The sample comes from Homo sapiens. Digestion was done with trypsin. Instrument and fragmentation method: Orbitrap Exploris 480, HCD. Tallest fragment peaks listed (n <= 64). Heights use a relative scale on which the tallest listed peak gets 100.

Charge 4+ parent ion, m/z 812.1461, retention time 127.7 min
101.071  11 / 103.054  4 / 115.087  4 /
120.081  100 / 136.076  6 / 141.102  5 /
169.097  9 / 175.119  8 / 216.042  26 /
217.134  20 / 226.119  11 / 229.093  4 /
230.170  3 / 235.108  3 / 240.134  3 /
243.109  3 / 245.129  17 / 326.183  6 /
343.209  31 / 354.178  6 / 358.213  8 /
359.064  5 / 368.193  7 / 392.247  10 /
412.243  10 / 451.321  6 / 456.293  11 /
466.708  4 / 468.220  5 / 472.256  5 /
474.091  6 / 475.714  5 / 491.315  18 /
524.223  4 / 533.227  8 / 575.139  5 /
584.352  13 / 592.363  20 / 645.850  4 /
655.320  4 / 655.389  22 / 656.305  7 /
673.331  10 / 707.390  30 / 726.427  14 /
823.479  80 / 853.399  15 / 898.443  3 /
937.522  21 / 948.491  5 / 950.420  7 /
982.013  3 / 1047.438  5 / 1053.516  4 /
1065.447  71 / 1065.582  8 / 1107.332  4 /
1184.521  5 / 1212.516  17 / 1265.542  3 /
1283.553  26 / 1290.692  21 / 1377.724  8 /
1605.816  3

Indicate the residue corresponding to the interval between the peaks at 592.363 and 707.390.
That is a gap of 115.027, so it matches aspartate (D) (residue mass 115.027).

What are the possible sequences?
- (tmtpro)-SVTDY(ph)DFAPFLNNSPQQNPAAQIPAR (confidence 0.99)

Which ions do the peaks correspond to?
y1 175.119
y3 343.209
y4 456.293
y5 584.352
y6 655.389
y7 726.427
y8 823.479
y8²⁺ 412.243
y9 937.522
y10 1065.582
y12 1290.692
y12²⁺ 645.850
y13 1377.724
y15 1605.816
y18²⁺ 982.013
b1 392.247
b2 491.315
b3 592.363
b4 707.390
b5 950.420
b6 1065.447
b7 1212.516
b8 1283.553
y3-NH3 326.183
b6-H2O 1047.438
b8-H2O 1265.542
a7 1184.521
internal-AP-CO 141.102
internal-AP 169.097
internal-PF-CO 217.134
internal-PQ 226.119
internal-NN 229.093
internal-PAA 240.134
internal-QN 243.109
internal-PF 245.129
internal-PQQ 354.178
internal-PFL 358.213
internal-DY(ph) 359.064
internal-PAAQ 368.193
internal-PQQN 468.220
internal-PFLN 472.256
internal-DY(ph)D 474.091
internal-TDY(ph)D 575.139
internal-PFLNNS 673.331
Imm-Q 101.071
Imm-F 120.081
Imm-Y 136.076
Imm-Y(ph) 216.042

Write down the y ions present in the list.
y1, y3, y4, y5, y6, y7, y8, y9, y10, y12, y13, y15 and y18.

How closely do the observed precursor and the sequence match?
theoretical_mz=812.1452; error=+1.2 ppm.